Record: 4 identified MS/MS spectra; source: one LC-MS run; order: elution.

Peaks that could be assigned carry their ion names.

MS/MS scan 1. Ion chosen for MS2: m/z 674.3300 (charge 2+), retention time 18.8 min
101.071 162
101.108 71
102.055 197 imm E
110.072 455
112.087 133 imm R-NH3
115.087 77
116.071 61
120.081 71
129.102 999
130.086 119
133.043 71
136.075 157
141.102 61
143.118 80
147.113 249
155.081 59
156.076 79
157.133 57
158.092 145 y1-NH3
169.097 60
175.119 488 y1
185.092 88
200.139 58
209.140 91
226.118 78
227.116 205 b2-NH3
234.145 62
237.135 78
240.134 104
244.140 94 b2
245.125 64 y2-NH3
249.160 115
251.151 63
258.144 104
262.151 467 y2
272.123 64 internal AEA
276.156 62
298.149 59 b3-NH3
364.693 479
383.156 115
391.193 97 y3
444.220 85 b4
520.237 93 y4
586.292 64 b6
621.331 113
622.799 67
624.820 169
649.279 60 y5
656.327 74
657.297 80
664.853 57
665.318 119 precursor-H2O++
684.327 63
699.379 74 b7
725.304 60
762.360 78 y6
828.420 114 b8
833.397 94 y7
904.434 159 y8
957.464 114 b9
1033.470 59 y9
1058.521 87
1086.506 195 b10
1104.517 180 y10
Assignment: SRAEAALEEESR
Confidence: confident
Other contenders: none close
Calculated mass: 1346.6426 Da
Backbone bonds with an ion: 10 of 11
Protein's organism: Homo sapiens

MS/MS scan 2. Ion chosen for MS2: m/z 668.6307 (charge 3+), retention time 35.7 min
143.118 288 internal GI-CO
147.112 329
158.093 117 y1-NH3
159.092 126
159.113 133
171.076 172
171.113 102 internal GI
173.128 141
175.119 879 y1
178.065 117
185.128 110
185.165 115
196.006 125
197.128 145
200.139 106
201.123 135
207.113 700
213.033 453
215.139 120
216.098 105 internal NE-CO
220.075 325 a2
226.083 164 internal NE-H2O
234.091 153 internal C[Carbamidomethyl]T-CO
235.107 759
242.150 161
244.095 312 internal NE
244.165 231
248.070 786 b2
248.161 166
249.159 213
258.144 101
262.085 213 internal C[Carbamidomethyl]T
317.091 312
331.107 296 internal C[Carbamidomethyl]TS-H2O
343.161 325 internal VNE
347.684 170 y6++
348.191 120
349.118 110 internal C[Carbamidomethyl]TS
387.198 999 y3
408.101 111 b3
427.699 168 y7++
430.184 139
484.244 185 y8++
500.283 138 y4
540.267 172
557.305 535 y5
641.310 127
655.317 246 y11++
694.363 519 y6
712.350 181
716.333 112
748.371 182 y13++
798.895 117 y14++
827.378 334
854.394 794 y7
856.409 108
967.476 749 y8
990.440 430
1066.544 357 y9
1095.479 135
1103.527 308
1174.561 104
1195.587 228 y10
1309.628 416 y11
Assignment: SC[Carbamidomethyl]C[Carbamidomethyl]TSVNEVIC[Carbamidomethyl]HGIPDR
Confidence: confident
Other contenders: none close
Calculated mass: 2002.8659 Da
Backbone bonds with an ion: 13 of 16
Protein's organism: Homo sapiens
Further peaks fit a co-eluting peptide: YALYDATYETK (2+, m/z 669.32): 147.112 = y1, 235.107 = b2, 248.161 = y2, 348.191 = b3, 540.267 = y4, 641.310 = y5, 712.350 = y6, 827.378 = y7, 990.440 = y8, 1103.527 = y9, 1174.561 = y10

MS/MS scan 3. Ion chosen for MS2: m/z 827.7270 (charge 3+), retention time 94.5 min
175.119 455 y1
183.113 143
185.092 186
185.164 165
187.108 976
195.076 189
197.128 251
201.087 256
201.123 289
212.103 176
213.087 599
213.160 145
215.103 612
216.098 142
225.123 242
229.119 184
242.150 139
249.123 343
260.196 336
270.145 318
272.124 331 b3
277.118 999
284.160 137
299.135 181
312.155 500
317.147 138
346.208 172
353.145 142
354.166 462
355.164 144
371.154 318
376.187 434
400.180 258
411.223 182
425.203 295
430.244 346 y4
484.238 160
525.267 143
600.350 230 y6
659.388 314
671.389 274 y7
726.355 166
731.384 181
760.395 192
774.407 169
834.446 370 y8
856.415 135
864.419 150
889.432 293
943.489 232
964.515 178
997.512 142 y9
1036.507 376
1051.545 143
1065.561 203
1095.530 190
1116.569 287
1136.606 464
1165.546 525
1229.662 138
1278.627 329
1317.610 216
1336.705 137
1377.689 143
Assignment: AAEVWMDEYKNFYYAAVPSAR
Confidence: fairly confident
Other contenders: none close
Calculated mass: 2480.1471 Da
Backbone bonds with an ion: 7 of 20
Protein's organism: Homo sapiens

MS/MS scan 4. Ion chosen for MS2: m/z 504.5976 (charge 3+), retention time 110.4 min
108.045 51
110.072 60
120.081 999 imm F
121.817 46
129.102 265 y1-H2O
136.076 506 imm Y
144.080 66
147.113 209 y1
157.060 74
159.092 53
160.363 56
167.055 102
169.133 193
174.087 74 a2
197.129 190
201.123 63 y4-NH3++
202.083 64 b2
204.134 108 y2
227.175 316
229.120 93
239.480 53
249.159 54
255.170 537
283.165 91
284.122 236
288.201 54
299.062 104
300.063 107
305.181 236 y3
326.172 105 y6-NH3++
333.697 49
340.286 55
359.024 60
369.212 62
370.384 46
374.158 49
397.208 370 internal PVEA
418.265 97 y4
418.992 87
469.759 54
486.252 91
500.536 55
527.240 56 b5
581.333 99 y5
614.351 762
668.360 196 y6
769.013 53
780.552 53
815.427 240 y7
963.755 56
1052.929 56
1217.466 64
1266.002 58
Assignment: NSPVEAVFSYLTGK
Confidence: confident
Other contenders: none close
Calculated mass: 1510.7668 Da
Backbone bonds with an ion: 9 of 13
Protein's organism: Homo sapiens

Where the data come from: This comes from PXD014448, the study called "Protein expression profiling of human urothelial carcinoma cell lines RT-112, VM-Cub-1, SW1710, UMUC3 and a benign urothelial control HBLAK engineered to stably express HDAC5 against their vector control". The biological material was derived from Homo sapiens. Conditions of this sample: strain: SW1710; material: cultured cells; genotype: HDAC5 overexpression (lentiviral); health: urothelial carcinoma; medium: DMEM GlutaMAX with 10% fetal calf serum. Peptides were generated by digestion with trypsin. Note that the data were acquired on Q Exactive with HCD fragmentation.